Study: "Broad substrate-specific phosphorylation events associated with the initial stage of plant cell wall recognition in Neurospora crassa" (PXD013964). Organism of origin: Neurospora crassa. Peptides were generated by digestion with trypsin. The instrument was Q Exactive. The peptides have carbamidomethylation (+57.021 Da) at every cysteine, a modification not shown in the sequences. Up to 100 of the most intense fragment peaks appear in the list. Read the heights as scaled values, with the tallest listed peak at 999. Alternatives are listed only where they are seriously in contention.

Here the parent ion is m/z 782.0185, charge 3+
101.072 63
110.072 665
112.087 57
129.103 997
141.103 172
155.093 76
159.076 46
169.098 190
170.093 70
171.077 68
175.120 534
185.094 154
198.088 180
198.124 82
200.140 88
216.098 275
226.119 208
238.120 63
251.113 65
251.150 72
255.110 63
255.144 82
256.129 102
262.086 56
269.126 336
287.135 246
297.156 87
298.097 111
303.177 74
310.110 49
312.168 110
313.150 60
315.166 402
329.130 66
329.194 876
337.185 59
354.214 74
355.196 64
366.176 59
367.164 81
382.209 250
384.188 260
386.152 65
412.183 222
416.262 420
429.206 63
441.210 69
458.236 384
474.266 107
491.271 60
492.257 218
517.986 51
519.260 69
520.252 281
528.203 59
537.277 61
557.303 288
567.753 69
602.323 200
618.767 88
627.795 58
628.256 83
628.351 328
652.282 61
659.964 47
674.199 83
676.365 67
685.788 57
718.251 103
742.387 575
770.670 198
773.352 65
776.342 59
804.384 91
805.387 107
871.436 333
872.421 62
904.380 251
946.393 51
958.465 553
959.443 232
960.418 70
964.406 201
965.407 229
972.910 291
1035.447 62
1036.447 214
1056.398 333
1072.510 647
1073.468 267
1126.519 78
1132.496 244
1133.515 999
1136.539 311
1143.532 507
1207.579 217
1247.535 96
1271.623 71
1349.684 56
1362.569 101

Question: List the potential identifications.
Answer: QSALHCTCDKANSENAVEGPR
ID confidence: near certain, 99%
Also possible: none found

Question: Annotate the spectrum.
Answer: {"175.120": "y1", "329.194": "y3", "458.236": "y4", "557.303": "y5", "628.351": "y6", "742.387": "y7", "871.436": "y8", "958.465": "y9", "1072.510": "y10", "1143.532": "y11", "1271.623": "y12", "904.380": "y16++", "972.910": "y17++", "216.098": "b2", "287.135": "b3", "537.277": "b5", "255.144": "y2-NH3", "312.168": "y3-NH3", "441.210": "y4-NH3", "1126.519": "y11-NH3", "627.795": "y12-NH3++", "964.406": "y17-NH3++", "198.088": "b2-H2O", "269.126": "b3-H2O", "382.209": "b4-H2O", "519.260": "b5-H2O", "520.252": "b5-NH3", "1056.398": "b9-NH3", "528.203": "b9-H2O++", "628.256": "b11-NH3++", "101.072": "a1", "776.342": "precursor-NH3+++", "159.076": "int(SA)", "200.140": "int(KA)", "251.150": "int(LH)", "262.086": "int(CT)", "298.097": "int(HC)", "315.166": "int(DKA)", "429.206": "int(DKAN)", "110.072": "Imm-H", "112.087": "Imm-R-NH3"}

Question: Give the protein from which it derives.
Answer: Copper resistance protein Crd2 (NCU05512, Q7S6S7), residues 31 to 51.

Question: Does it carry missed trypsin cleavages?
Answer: It contains 1, located after K10.